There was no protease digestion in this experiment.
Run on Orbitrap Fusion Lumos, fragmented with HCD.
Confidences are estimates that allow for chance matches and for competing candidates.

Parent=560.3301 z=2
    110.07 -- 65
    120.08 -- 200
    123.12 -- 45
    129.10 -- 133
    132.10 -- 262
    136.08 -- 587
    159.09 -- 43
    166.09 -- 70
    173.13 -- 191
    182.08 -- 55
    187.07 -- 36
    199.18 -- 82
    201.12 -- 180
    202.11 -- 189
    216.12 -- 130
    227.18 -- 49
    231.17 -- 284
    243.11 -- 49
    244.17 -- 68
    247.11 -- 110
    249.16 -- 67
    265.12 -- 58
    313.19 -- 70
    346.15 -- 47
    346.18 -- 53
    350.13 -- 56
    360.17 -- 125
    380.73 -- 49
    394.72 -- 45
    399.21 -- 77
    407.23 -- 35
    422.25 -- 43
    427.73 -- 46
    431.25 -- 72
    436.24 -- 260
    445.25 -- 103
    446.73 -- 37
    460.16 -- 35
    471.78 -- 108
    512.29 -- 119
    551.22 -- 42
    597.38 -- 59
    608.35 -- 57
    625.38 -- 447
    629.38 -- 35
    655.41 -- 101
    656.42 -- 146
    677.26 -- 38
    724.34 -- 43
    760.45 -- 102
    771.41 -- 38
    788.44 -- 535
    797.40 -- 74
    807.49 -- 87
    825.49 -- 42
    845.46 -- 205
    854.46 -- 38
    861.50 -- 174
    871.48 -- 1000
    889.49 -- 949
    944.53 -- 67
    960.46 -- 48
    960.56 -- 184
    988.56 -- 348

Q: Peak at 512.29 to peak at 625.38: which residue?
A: That is a gap of 113.09, so it matches leucine or isoleucine (L/I) (residue mass 113.08).

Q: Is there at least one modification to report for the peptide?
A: No modifications to list.

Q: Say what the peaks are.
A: y1 (132.10), Y immonium (136.08), internal TV-CO (173.13), internal IL-CO (199.18), internal TV (201.12), internal IL (227.18), y2 (231.17), b2 (243.11), internal YT-H2O (247.11), internal YT (265.12), b5(2+) (313.19), b6(2+) (394.72), b3 (399.21), b7-H2O(2+) (436.24), b7(2+) (445.25), b4 (512.29), a5 (597.38), b5-NH3 (608.35), b5 (625.38), a6 (760.45), b6-NH3 (771.41), b6 (788.44), a7 (861.50), b7-H2O (871.48), b7 (889.49), a8 (960.56), b8 (988.56)

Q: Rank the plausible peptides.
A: NQRILYTVL (confidence 99%)